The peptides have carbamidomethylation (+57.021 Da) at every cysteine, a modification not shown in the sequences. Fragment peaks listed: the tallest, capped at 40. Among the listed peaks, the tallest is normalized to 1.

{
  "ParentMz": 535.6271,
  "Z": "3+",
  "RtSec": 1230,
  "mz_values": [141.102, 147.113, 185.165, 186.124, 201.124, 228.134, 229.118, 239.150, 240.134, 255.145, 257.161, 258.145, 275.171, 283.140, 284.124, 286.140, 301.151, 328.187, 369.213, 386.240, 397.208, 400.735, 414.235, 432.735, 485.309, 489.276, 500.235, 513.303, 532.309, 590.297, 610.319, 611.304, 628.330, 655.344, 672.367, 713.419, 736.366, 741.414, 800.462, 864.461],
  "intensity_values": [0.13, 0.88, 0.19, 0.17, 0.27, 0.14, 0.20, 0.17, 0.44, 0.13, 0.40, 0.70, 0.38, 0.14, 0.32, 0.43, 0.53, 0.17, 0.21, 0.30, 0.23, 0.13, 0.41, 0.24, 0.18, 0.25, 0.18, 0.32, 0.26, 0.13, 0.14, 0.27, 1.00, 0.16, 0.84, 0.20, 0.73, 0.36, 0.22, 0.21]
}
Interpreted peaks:
y1 147.113
y2 275.171
y5 532.309
y7 736.366
y8 864.461
y8^2+ 432.735
y9^2+ 489.276
b2 186.124
b3 301.151
b4 414.235
b5 513.303
b6 628.330
b7 741.414
y2-H2O 257.161
y2-NH3 258.145
y7-CH4SO 672.367
y8-CH4SO 800.462
y8-CH4SO^2+ 400.735
b3-H2O 283.140
b3-NH3 284.124
b4-NH3 397.208
b6-H2O 610.319
b6-NH3 611.304
a4 386.240
a5 485.309
a7 713.419
internal-TV 201.124
internal-VQ 228.134
internal-DI 229.118
internal-GDI 286.140
internal-DIV 328.187
Rank 1: KGDIVDIKGM(ox)GTVQK (confident)
Theoretical neutral mass: 1603.8603 Da
Backbone bonds with an ion: 10 of 14
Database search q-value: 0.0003
Protein match: Large ribosomal subunit protein eL21 (RPL21, P46778)
Location: 36-50
Organism: Homo sapiens
Order not shown by the fragments: K1-G2, G9-M10, G11-V13

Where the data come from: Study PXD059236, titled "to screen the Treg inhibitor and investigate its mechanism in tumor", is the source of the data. The sample was sourced from Homo sapiens. The sample: strain: HEK293T expressing RUNX1-Clu-Myc; genotype: overexpression of RUNX1-Clu-Myc; treatment: MG132 then Lanatoside C; dose: MG132 5 µM; time: MG132 1 h, then Lanatoside C 6 h. Protein cleavage by trypsin. Acquisition: HCD on Orbitrap Fusion Lumos.